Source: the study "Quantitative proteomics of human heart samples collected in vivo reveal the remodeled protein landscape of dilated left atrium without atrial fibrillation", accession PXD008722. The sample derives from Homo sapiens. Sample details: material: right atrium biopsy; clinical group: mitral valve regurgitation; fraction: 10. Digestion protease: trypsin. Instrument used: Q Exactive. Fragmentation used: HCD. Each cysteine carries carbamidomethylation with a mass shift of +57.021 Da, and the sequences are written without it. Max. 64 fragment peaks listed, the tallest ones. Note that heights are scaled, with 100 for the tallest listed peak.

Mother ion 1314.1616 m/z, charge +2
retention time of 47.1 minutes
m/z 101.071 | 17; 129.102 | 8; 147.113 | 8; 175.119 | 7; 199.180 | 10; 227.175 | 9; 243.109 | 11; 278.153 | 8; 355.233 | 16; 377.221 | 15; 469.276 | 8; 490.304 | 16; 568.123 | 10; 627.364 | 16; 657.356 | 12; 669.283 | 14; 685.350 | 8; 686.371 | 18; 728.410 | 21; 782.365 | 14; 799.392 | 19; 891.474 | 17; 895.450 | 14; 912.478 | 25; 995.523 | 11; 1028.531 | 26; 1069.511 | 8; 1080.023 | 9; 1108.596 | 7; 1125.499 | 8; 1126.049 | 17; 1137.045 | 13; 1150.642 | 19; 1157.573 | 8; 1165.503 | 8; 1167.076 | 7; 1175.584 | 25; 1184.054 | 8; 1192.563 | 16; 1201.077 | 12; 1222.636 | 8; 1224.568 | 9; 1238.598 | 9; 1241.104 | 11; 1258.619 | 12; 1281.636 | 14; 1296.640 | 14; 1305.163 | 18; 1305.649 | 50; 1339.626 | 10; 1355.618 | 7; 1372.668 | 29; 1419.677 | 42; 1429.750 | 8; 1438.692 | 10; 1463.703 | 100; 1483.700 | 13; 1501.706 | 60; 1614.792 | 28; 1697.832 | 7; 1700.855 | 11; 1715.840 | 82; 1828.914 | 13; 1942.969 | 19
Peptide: LLQNSENITIENTEHYTHLVMK
Reliability: high
Close rivals: none
Formula: C114H183N31O38S | Monoisotopic mass: 2626.3061 Da | Error: +1.0 ppm | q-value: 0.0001 | Neutral mass: 2626.309 Da | Order taken from the database: S5-E6
Peak assignments:
  147.113 y1
  278.153 y2
  377.221 y3
  490.304 y4
  627.364 y5
  728.410 y6
  891.474 y7
  1028.531 y8
  1157.573 y9
  1258.619 y10
  1372.668 y11
  1501.706 y12
  1614.792 y13
  1715.840 y14
  1828.914 y15
  1942.969 y16
  1080.023 y18++
  1137.045 y19++
  1201.077 y20++
  227.175 b2
  355.233 b3
  469.276 b4
  685.350 b6
  799.392 b7
  912.478 b8
  1069.511 b18++
  1126.049 b19++
  1175.584 b20++
  1241.104 b21++
  129.102 y1-H2O
  1483.700 y12-H2O
  1697.832 y14-H2O
  1192.563 y20-NH3++
  782.365 b7-NH3
  895.450 b8-NH3
  1108.596 b10-H2O
  1167.076 b20-NH3++
  199.180 a2
  657.356 a6
  1305.163 p-H2O++
  1305.649 p-NH3++
  243.109 internal-QN
  101.071 imm Q